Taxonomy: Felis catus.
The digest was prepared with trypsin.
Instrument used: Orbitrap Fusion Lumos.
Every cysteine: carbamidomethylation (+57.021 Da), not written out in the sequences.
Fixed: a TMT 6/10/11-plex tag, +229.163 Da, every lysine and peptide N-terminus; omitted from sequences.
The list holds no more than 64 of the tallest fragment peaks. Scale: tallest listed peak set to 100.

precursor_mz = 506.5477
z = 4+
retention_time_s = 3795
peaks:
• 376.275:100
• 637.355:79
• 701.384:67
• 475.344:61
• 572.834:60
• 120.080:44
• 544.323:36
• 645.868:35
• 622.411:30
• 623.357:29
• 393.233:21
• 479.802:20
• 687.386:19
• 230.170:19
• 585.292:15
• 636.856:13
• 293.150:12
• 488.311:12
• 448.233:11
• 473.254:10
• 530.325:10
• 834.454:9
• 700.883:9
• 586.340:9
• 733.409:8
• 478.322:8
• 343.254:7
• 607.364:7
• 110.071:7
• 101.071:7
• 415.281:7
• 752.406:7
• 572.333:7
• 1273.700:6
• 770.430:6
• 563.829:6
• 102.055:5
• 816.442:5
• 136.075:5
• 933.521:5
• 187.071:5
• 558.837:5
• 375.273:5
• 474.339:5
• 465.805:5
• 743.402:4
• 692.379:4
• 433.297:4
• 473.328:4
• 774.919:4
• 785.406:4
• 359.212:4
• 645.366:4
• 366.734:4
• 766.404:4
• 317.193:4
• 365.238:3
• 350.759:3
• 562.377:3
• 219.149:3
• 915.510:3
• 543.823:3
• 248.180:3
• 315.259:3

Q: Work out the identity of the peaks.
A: 376.275 (y1); 475.344 (y2); 622.411 (y3); 350.759 (b2^2+); 415.281 (b3^2+); 479.802 (b4^2+); 544.323 (b5^2+); 572.834 (b6^2+); 1273.700 (b7); 637.355 (b7^2+); 701.384 (b8^2+); 774.919 (b9^2+); 563.829 (b6-H2O^2+); 692.379 (b8-H2O^2+); 766.404 (b9-NH3^2+); 187.071 (internal-EG); 101.071 (Q immonium); 102.055 (E immonium); 120.080 (F immonium); 230.170 (intact tag)

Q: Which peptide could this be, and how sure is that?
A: KLEEEGEQFVK (confidence 99%)

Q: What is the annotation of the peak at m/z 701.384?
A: m/z 701.384: b8^2+, the first 8 residues (KLEEEGEQ), charge 2+.

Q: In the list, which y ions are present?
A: y1, y2 and y3.